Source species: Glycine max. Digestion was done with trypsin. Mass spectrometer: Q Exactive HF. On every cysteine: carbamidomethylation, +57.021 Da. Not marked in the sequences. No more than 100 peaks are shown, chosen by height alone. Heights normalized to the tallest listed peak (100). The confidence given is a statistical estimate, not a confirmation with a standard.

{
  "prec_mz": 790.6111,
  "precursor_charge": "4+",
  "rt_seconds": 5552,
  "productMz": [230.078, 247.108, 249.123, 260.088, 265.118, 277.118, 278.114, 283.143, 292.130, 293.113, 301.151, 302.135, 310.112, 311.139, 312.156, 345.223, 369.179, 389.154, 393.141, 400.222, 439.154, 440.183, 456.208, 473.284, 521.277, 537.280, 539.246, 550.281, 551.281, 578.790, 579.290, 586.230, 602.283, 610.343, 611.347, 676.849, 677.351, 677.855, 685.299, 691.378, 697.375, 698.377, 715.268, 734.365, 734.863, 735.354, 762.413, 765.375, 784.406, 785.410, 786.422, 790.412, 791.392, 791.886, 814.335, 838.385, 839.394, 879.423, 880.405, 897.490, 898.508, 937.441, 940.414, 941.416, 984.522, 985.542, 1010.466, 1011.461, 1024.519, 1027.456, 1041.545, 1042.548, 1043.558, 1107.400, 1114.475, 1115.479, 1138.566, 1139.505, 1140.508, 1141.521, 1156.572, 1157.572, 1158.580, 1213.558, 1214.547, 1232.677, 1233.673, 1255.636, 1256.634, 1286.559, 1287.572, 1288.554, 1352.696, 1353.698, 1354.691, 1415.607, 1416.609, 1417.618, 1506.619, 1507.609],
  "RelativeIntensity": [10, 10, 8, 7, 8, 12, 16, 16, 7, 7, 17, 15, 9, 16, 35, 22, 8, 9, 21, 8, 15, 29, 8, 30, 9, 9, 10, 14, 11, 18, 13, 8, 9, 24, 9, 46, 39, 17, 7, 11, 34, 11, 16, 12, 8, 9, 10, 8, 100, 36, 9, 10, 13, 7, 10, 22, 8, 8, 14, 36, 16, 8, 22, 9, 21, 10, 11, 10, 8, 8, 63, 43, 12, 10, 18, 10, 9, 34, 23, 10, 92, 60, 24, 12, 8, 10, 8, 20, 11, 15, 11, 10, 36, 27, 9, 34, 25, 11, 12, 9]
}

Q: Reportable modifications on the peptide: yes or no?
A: No.

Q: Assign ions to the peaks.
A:
y3 +GIR 345.22
y4 +Q 473.28
y5 +H 610.34
y6 +S 697.38
y7 +S 784.41
y8 +I 897.49
y9 +S 984.52
y10 +G 1041.55
y10++ 521.28
y11 +D 1156.57
y11++ 578.79
y12 +V 1255.64
y13 +P 1352.70
y13++ 676.85
y14++ +D 734.37
y17++ +EYN 937.44
b3 +SDV 302.14
b6 +SNV 602.28
b10 1010.47
b11 +E 1139.51
b12 +F 1286.56
b13 +E 1415.61
y10-NH3 1024.52
y11-H2O 1138.57
internal ND 230.08
internal EF-CO 249.12
internal DGS 260.09
internal EY-CO 265.12
internal EF 277.12
internal YN 278.11
internal VSN-H2O 283.14
internal EY 293.11
internal VSN 301.15
internal DPV 312.16
internal PVDG 369.18
internal YND 393.14
internal VSNV 400.22
internal FEY 440.18
internal PVDGS 456.21
y11++ isotope 579.29
y5 isotope 611.35
y13++ isotope 677.35
y13++ 2nd isotope 677.86
y6 isotope 698.38
y14++ isotope 734.86
y7 isotope 785.41
b10 isotope 1011.46
y10 isotope 1042.55
y10 2nd isotope 1043.56
b11 isotope 1140.51
b11 2nd isotope 1141.52
y11 isotope 1157.57
y11 2nd isotope 1158.58
y12 isotope 1256.63
b12 isotope 1287.57
y13 isotope 1353.70
y13 2nd isotope 1354.69
b13 isotope 1416.61
b13 2nd isotope 1417.62

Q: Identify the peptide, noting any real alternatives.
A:
1. SDVSNVVHGDEFEYNDPVDGSISSHQGIR (99%)